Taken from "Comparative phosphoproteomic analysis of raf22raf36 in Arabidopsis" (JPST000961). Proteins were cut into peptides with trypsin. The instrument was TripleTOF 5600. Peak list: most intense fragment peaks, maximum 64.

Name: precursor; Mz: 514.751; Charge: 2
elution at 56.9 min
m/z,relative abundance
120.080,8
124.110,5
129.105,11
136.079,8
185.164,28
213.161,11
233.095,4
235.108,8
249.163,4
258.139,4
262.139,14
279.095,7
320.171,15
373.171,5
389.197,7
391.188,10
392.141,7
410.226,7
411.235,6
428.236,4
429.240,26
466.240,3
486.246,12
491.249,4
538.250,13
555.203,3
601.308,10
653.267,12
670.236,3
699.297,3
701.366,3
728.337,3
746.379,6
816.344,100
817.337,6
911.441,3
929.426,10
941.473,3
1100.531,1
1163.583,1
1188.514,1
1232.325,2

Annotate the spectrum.
120.080	Imm-F
185.164	a2
213.161	b2
262.139	y2
279.095	internal YD
373.171	y3-H2O
391.188	y3
491.249	b4
538.250	y4
653.267	y5
816.344	y6
929.426	y7

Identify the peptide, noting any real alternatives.
VLYDFEDK
How sure: secure, 99%

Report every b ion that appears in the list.
b2 and b4.

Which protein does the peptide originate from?
Serine hydroxymethyltransferase 1, mitochondrial (SHM1, Q9SZJ5), residues 312 to 319; number of other genes with the same peptide: 1.